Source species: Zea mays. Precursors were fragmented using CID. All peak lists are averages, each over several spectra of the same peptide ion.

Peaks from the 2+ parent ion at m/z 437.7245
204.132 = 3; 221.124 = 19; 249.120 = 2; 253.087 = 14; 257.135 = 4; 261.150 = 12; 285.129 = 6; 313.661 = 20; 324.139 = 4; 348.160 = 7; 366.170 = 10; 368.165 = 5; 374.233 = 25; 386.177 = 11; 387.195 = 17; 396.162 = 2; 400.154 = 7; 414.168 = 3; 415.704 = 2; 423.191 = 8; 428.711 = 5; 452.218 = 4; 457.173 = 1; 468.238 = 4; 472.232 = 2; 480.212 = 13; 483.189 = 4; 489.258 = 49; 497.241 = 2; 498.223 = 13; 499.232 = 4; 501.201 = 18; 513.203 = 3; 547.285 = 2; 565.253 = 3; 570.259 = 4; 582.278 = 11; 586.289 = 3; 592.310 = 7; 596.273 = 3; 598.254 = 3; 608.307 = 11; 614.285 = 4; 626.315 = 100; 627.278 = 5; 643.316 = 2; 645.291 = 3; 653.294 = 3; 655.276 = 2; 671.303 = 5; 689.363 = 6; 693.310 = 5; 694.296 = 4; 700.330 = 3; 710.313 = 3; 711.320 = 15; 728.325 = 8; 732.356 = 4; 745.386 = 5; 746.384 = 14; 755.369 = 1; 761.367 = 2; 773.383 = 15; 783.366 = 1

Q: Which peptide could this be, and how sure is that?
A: TFHDLGGK
Estimated confidence: 0.99

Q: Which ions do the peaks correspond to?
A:
  204.13 y2
  221.12 a2
  249.12 b2
  253.09 int. HD
  257.14 int. FH-CO
  261.15 y3
  285.13 int. FH
  313.66 y6 2+
  366.17 int. HDL
  368.17 b3-H2O
  374.23 y4
  386.18 b3
  387.20 y7 2+
  400.15 int. FHD
  423.19 int. HDLG
  428.71 p-H2O 2+
  472.23 y5-NH3
  483.19 b4-H2O
  489.26 y5
  501.20 b4
  586.29 a5
  596.27 b5-H2O
  608.31 y6-H2O
  614.29 b5
  626.32 y6
  643.32 a6
  653.29 b6-H2O
  671.30 b6
  700.33 a7
  710.31 b7-H2O
  728.33 b7
  755.37 y7-H2O
  773.38 y7

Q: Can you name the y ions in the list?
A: y2, y3, y4, y5, y6 and y7.

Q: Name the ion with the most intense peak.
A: Identity of m/z 626.315: y6 - the last 6 residues (HDLGGK), charge 1+.